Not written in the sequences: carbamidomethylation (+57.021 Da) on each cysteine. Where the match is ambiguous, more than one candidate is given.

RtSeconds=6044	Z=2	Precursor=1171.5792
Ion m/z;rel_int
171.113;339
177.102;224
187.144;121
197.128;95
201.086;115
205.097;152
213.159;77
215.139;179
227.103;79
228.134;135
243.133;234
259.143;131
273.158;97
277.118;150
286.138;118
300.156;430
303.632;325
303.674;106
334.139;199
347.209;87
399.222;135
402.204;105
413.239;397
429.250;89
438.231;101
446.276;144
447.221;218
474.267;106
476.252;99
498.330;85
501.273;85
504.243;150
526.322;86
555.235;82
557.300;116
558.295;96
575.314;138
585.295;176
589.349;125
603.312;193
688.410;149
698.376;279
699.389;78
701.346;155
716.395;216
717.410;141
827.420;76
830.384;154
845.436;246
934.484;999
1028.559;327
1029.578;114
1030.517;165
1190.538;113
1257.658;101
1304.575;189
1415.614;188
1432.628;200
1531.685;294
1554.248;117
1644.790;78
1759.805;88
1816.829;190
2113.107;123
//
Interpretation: AVELLGDIVQNCSLED(-18.01)SQIEK
Reliability: favoured, 65%
Lower-ranked matches: AVELLGDIVQNCSLEDSQIE(-18.01)K (outside chance, 10%); AVELLGDIVQNCSLEDS(-18.01)QIEK (outside chance, 10%)
Positional isomers that this scan does not fully resolve.
Protein match: Cytochrome b-c1 complex subunit 1, mitochondrial (UQCRC1, P31930) | Location: 143-163 | Organism: Homo sapiens | Measured neutral mass: 2341.144 Da
Marked peaks, taking the likeliest candidate: y6 (701.346), y7 +E (830.384), y9 +SL (1030.517), y10 +C (1190.538), y11 +N (1304.575), y12 +Q (1432.628), y13 +V (1531.685), y14 +I (1644.790), y15 +D (1759.805), y16 +G (1816.829), b2 +AV (171.113), b3 +E (300.156), b4 +L (413.239), b5 +L (526.322), b7 +GD (698.376), y12-NH3 (1415.614), a5 (498.330), LGD internal (286.138), LLGD internal (399.222)

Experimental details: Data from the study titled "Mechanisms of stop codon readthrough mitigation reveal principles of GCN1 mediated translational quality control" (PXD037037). Species in the dataset: Caenorhabditis elegans and Homo sapiens. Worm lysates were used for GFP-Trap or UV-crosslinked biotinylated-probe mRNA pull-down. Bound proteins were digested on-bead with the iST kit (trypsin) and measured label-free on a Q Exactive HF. enzyme=trypsin. The measurements used Q Exactive HF as the mass spectrometer and HCD for fragmentation.